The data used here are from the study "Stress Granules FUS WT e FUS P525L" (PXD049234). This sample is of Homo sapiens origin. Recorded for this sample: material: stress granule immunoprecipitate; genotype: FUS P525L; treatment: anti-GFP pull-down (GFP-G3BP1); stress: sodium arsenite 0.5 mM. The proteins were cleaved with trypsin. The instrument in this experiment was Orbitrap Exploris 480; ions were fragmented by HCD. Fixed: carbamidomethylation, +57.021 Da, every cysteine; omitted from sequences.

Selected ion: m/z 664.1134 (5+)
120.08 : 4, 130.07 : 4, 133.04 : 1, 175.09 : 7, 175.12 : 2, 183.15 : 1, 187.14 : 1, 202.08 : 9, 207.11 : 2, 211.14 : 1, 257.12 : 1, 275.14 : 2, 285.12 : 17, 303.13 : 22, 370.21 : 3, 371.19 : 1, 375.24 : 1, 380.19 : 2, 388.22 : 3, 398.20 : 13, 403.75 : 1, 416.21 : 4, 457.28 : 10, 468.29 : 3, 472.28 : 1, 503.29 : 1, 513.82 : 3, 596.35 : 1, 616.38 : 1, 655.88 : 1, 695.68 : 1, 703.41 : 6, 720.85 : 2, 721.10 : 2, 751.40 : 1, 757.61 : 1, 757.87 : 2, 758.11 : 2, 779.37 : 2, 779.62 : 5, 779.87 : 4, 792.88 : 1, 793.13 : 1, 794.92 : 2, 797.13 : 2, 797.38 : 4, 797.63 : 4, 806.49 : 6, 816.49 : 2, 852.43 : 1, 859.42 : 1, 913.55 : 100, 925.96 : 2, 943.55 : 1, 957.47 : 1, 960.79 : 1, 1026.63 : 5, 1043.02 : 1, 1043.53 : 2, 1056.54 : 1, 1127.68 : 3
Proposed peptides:
  MASFCQEHLQPHFDSPAFQDHPLQPPVR 0.90
PTMs: only the fixed ones
Chemical formula: C148H214N42O42S2
Backbone bonds with an ion: 11 of 27
Organism: Homo sapiens
Neutral mass: 3315.531 Da
Termini: one end was not made by the enzyme
Order not shown by the fragments: M1-F4, C5-Q10, P11-H12, P16-D20, P22-L23, P25-V27
Interpreted peaks: {"175.12": "y(1)", "468.29": "y(4)", "596.35": "y(5)", "806.49": "y(7)", "403.75": "y(7)++", "943.55": "y(8)", "472.28": "y(8)++", "751.40": "y(13)++", "794.92": "y(14)++", "852.43": "y(15)++", "925.96": "y(16)++", "1043.02": "y(18)++", "695.68": "y(18)+++", "960.79": "y(24)+++", "175.09": "a(2)", "120.08": "F immonium", "133.04": "C(cam) immonium", "1043.53": "y(18)++ isotope"}